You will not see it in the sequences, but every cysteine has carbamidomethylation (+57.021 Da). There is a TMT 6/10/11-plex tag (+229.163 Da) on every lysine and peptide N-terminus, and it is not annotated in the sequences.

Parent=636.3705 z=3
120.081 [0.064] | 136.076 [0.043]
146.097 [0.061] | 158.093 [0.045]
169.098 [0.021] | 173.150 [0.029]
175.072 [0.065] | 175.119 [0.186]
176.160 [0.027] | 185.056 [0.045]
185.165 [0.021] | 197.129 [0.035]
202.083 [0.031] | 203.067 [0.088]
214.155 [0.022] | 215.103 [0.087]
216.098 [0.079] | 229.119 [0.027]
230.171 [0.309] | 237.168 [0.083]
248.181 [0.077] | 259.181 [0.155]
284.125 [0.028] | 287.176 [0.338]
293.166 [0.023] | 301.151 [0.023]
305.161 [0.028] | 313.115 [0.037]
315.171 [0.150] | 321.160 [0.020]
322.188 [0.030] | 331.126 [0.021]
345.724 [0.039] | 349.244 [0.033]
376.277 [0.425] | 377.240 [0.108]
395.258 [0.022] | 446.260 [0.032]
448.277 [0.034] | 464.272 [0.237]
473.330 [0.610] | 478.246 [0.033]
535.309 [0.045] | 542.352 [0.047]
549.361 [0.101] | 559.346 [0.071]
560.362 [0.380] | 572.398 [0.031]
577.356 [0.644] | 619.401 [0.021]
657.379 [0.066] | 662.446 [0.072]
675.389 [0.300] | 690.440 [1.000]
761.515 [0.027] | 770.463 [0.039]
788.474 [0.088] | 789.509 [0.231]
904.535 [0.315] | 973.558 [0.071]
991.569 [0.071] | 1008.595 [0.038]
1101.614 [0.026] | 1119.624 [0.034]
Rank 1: FSLLVDSQLDSPK
Posterior probability: 99%
Calculated monoisotopic mass: 1906.0817 Da; Precursor error: +4.2 ppm; Explained intensity: 78%; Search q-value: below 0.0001; From protein: Contactin-associated protein 1 (Cntnap1, O54991); Protein positions: 1170-1182; Residues the ladder does not order: none
Labelled peaks: 120.081 Imm-F; 175.072 int DS-CO; 185.056 int DS-H2O; 203.067 int DS; 215.103 int VD; 216.098 int SQ; 229.119 int LD; 230.171 cleaved tag; 237.168 y2^2; 313.115 int DSQ-H2O; 331.126 int DSQ; 349.244 a1; 376.277 y1; 377.240 b1; 446.260 b2-H2O; 464.272 b2; 473.330 y2; 542.352 y3-H2O; 549.361 a3; 559.346 b3-H2O; 560.362 y3; 577.356 b3; 657.379 y4-H2O; 662.446 a4; 675.389 y4; 690.440 b4; 761.515 a5; 770.463 y5-H2O; 788.474 y5; 789.509 b5; 904.535 b6; 973.558 b7-H2O; 991.569 b7; 1101.614 b8-H2O; 1119.624 b8

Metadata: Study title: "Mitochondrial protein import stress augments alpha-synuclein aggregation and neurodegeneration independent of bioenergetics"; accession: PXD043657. Species of origin: Mus musculus. Conditions of this sample: material: spinal cord, Triton X-100 insoluble fraction; extract: 0.5% Triton X-100 insoluble fraction. Cleaved with trypsin. The instrument was Orbitrap Fusion Lumos.